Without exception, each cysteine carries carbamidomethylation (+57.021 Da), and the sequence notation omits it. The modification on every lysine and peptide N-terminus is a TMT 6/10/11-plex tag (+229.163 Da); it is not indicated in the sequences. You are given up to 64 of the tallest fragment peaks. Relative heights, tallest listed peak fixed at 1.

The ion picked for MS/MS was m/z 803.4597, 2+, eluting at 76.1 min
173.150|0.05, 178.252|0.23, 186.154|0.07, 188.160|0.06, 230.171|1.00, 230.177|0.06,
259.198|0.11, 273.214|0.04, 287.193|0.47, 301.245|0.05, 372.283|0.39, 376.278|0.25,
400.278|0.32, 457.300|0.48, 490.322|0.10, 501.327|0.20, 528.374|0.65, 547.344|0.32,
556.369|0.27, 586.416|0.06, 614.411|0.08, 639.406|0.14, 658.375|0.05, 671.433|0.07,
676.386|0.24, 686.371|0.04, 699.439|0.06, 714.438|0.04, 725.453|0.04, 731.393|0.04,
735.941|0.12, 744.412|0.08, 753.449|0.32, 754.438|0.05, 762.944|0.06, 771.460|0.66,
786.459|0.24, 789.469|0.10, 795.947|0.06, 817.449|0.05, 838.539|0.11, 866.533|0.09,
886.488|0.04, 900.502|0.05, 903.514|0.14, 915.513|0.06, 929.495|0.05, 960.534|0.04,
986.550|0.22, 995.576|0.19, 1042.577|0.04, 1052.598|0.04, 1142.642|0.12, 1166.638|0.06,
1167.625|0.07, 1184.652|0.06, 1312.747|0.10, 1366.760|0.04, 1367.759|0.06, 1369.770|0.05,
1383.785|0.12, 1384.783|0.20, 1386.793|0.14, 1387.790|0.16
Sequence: GLGVM[Oxidation]NIEGNK
Match probability: 99%
Mods: oxidation on M5 | Calculated mass: 1604.8962 Da | Precursor error: +5.4 ppm | Intensity explained: 68% | Taxon: Desulfitobacterium hafniense | Measured neutral mass: 1604.905 Da
Interpreted peaks: 376.278 (y1) | 490.322 (y2) | 547.344 (y3) | 676.386 (y4) | 789.469 (y5) | 903.514 (y6) | 287.193 (b1) | 400.278 (b2) | 457.300 (b3) | 556.369 (b4) | 817.449 (b6) | 658.375 (y4-H2O) | 771.460 (y5-H2O) | 886.488 (y6-NH3) | 986.550 (y7-CH4SO) | 1142.642 (y9-CH4SO) | 639.406 (b5-CH4SO) | 753.449 (b6-CH4SO) | 866.533 (b7-CH4SO) | 995.576 (b8-CH4SO) | 1052.598 (b9-CH4SO) | 1166.638 (b10-CH4SO) | 259.198 (a1) | 372.283 (a2) | 528.374 (a4) | 230.171 (intact tag)

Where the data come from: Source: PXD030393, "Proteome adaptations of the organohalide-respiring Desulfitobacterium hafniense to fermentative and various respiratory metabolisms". Sample: Desulfitobacterium hafniense DCB-2. Recorded for this sample: strain: DCB-2; material: cells; extract: OFF-Gel peptide fraction; fraction: 07. Protein cleavage by trypsin. The instrument was Orbitrap Fusion Lumos, and the fragmentation method was HCD.